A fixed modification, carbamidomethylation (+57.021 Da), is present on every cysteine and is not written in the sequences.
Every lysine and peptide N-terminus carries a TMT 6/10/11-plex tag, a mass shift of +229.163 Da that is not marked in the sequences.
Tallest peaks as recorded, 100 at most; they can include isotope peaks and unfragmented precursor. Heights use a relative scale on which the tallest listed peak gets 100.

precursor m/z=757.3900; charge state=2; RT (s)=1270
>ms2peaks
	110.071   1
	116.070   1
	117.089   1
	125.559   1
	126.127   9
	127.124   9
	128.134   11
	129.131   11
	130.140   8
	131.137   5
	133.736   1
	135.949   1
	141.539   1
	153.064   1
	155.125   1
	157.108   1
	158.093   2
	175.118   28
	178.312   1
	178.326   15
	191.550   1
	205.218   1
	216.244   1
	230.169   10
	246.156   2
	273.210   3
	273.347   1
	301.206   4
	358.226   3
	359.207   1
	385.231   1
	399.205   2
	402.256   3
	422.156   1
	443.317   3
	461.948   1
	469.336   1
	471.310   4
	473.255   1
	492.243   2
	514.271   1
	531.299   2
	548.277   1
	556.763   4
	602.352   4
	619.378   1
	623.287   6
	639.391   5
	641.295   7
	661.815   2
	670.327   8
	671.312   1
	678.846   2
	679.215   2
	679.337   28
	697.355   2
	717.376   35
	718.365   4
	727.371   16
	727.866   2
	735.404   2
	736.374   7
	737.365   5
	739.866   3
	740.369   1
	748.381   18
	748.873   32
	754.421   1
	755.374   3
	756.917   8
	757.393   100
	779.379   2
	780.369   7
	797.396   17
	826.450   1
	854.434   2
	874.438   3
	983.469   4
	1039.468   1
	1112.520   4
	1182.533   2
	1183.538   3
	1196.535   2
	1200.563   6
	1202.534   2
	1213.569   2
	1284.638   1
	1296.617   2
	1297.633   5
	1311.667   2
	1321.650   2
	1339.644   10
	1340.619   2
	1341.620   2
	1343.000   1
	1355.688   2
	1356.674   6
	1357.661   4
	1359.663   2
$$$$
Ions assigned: 175.12 y1 +R, 402.26 y3 +AR, 531.30 y4 +E, 797.40 y6 +HE, 399.21 y6^2, 1213.57 y10, 301.21 b1 +A, 358.23 b2 +G, 471.31 b3 +I, 602.35 b4 +M, 717.38 b5 +D, 854.43 b6 +H, 983.47 b7 +E, 492.24 b7^2, 1112.52 b8 +E, 556.76 b8^2, 1339.64 b10 +AR, 670.33 b10^2, 157.11 y1-H2O, 158.09 y1-NH3, 385.23 y3-NH3, 514.27 y4-NH3, 779.38 y6-H2O, 780.37 y6-NH3, 1196.54 y10-NH3, 1321.65 b10-H2O, 661.82 b10-NH3^2, 273.21 a1, 443.32 a3, 1311.67 a10, 748.38 parent-H2O^2, 748.87 parent-NH3^2, 110.07 imm H, 230.17 intact tag, 126.13 reporter ion, 127.12 reporter ion, 128.13 reporter ion, 129.13 reporter ion, 130.14 reporter ion, 131.14 reporter ion
Best hit: AGIMDHEEARR
Assignment confidence: high
Chemical formula: C59[13C]4H105N20[15N]O20S | Theoretical neutral mass: 1512.7670 Da | Share of listed intensity explained: 49% | Bonds covered: 9 of 10 | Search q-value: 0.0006 | Measured neutral mass: 1512.765 Da

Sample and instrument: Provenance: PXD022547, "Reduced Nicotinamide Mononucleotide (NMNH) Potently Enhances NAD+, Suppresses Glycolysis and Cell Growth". The sample derives from Homo sapiens. The sample: material: cultured cells. Protease: trypsin. Instrument: Orbitrap Fusion Lumos (fragmentation by HCD).